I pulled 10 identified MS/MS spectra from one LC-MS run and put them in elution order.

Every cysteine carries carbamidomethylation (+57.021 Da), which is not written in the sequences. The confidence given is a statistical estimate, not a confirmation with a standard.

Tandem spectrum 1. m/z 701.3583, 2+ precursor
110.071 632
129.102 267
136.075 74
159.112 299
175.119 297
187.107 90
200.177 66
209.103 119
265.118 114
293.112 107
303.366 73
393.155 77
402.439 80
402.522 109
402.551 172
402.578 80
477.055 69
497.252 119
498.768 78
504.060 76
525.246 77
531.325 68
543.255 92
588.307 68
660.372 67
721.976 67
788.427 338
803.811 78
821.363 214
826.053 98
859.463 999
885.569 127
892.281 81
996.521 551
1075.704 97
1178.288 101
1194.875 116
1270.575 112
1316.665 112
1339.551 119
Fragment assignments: immonium H 110.071, immonium Y 136.075, y(1) 175.119, internal HA 209.103, a(2) 265.118, b(2) 293.112, y(8)^2 498.768, b(4)-18 525.246, y(4) 531.325, b(4) 543.255, y(5) 660.372, y(6) 788.427, y(7) 859.463, y(8) 996.521
Suggested sequence: EYLHAQEEVKR
Conf.: 0.99
Runners-up: none
Mods: none | Backbone bonds with an ion: 7 of 10

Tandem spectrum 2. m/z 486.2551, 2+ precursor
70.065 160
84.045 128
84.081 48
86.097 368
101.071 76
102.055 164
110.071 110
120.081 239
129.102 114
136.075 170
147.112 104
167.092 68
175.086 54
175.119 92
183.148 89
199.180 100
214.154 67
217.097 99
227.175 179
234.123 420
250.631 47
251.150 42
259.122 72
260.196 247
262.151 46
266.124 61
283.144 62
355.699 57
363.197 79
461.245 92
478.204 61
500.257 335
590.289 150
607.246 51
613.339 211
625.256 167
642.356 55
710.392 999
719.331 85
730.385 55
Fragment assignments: immonium P 70.065, immonium L/I 86.097, immonium H 110.071, immonium F 120.081, y(1) 175.119, a(2) 234.123, y(4)^2 250.631, internal LH 251.150, y(2) 262.151, y(6)^2 355.699, y(3) 363.197, y(4) 500.257, y(5) 613.339, y(6) 710.392
Suggested sequence: NFPLHTSR
Conf.: 0.99
Runners-up: none
Mods: none | Backbone bonds with an ion: 6 of 7

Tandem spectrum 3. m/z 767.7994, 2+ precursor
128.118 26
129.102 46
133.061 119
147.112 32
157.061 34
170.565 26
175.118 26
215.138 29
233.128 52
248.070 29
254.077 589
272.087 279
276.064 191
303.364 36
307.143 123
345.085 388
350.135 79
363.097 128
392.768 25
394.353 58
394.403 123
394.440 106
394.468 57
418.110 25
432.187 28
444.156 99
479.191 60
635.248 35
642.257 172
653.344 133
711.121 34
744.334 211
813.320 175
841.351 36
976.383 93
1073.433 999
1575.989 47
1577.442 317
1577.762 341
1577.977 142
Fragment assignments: y(1)-18 129.102, y(1) 147.112, a(2) 248.070, b(2) 276.064, y(2) 307.143, b(3)-18 345.085, b(3) 363.097, internal PYGN 432.187, b(4)-18 444.156, y(4) 479.191, y(5) 642.257, y(7) 813.320, y(8) 976.383, y(9) 1073.433
Suggested sequence: DCSVPYGNYGDCK
Conf.: 0.99
Runners-up: none
Mods: only the fixed ones | Backbone bonds with an ion: 9 of 12

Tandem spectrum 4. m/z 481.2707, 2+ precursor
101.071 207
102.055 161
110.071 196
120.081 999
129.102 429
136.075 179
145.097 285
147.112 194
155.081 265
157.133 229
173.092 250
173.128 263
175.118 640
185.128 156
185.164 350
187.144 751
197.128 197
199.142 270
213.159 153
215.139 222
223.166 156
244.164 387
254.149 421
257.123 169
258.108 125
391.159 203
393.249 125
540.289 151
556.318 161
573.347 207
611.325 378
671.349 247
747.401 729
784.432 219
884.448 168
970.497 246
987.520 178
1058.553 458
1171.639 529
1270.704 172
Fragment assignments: immonium E 102.055, immonium F 120.081, y(1)-18 129.102, y(1) 147.112, a(2) 187.144, b(2)-18 197.128, b(2) 215.139, y(2) 244.164, internal FNE 391.159, y(6) 747.401
Suggested sequence: TLFNELPK
Conf.: 0.90
Runners-up: none
Mods: none | Backbone bonds with an ion: 3 of 7

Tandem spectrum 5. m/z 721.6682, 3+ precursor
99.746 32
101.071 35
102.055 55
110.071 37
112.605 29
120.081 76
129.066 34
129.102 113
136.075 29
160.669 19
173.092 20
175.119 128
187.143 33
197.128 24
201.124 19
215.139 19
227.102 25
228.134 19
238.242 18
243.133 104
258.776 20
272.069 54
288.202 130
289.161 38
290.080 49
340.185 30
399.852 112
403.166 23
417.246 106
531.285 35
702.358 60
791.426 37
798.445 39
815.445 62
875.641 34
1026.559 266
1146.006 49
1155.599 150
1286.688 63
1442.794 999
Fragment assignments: immonium Q 101.071, a(1) 102.055, y(1) 175.119, b(2)-18 272.069, y(2) 289.161, b(2) 290.080, b(3) 403.166, y(4) 531.285
Suggested sequence: ECLEILQSASDDRDLENR
Conf.: 0.90
Runners-up: none
Mods: only the fixed ones | Backbone bonds with an ion: 5 of 17
Apparently also in the isolation window: RATVLAGELDELR/2 at m/z 721.90, with y(2) 288.202, y(3) 417.246, b(8) 798.445, b(10) 1026.559, b(11) 1155.599, y(12) 1286.688

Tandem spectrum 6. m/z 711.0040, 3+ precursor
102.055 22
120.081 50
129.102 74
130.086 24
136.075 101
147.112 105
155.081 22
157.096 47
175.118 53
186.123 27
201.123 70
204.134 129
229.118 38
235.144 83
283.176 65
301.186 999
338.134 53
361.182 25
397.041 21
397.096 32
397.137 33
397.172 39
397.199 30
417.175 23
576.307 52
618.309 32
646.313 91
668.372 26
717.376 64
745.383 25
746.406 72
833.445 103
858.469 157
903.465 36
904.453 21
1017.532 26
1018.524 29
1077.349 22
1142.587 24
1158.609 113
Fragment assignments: immonium F 120.081, a(2) 157.096, y(1) 175.118, b(4) 397.172, y(5) 576.307, y(7) 746.406, y(8) 833.445, y(10) 1017.532
Suggested sequence: SPPDLNFDNNPSSGISSNLR
Conf.: 0.90
Runners-up: none
Mods: none | Backbone bonds with an ion: 6 of 19

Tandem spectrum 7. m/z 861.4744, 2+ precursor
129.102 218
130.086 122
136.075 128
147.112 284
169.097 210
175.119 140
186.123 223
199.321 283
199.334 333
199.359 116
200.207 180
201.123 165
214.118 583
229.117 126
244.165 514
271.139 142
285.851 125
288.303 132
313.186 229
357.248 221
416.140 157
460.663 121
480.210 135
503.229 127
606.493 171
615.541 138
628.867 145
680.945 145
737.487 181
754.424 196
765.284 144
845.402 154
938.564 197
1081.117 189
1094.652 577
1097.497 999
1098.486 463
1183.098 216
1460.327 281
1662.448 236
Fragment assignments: y(1)-18 129.102, y(1)-17 130.086, y(1) 147.112, a(2) 186.123, b(2) 214.118, y(2) 244.165, b(3) 271.139, y(3) 357.248, internal NGED 416.140, y(7) 737.487, y(9) 938.564, y(11) 1094.652
Suggested sequence: VNGEDIGVNSPIGILPK
Conf.: 0.99
Runners-up: none
Mods: none | Backbone bonds with an ion: 8 of 16

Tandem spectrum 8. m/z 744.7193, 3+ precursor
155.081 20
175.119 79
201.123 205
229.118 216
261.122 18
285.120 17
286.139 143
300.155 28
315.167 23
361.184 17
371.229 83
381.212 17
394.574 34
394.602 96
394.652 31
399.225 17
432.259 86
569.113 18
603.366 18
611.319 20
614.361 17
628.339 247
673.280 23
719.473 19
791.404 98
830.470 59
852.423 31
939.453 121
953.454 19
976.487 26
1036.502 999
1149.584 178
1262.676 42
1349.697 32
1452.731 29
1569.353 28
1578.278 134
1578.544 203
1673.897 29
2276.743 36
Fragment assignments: y(1) 175.119, a(2) 201.123, b(2) 229.118, b(3) 286.139, internal EGI 300.155, internal NSL 315.167, a(4) 371.229, b(4)-18 381.212, b(4) 399.225, y(3) 432.259, y(7) 852.423, y(8) 939.453, b(10)-17 953.454, y(9) 1036.502, y(10) 1149.584, y(11) 1262.676, y(12) 1349.697
Suggested sequence: VEGIVEAANSLLPSYAADKER
Conf.: 0.99
Runners-up: none
Mods: none | Backbone bonds with an ion: 11 of 20

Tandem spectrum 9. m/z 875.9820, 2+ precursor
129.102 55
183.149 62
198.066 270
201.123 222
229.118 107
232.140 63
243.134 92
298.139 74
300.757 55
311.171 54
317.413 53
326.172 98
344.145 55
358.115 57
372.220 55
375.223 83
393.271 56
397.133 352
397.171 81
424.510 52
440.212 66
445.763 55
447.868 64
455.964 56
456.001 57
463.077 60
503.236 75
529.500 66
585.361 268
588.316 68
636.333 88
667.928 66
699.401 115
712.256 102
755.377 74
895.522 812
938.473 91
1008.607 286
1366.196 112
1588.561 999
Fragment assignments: y(1)-18 129.102, internal PVN 311.171, internal PLD 326.172, internal IDD 344.145, y(3) 375.223, internal NPLD 440.212, y(5) 585.361, internal PVNPLD 636.333, y(6) 699.401, y(8) 895.522, y(9) 1008.607
Suggested sequence: AASGIDDILPVNPLDLK
Conf.: 0.90
Runners-up: none
Mods: none | Backbone bonds with an ion: 5 of 16

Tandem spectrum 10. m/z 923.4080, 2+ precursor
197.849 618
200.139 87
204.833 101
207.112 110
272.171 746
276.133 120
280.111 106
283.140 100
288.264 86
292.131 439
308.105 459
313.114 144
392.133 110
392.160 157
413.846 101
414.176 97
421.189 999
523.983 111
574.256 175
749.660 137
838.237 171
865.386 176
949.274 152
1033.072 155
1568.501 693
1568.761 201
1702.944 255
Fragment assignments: a(2) 280.111, internal PGQ 283.140, y(2) 292.131, b(2) 308.105, b(3) 421.189, y(7) 865.386
Suggested sequence: CFLIWCTPGQYQLC
Conf.: 0.90
Runners-up: none
Mods: only the fixed ones | Backbone bonds with an ion: 4 of 13

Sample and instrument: The sample under study is from Schistosoma mansoni. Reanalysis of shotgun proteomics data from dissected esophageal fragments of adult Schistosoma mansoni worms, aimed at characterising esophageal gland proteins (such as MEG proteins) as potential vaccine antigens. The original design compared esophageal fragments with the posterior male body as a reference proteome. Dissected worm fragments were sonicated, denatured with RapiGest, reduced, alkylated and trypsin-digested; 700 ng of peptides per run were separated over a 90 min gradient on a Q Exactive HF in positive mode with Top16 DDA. Proteolysis: trypsin. Instrument: Q Exactive HF.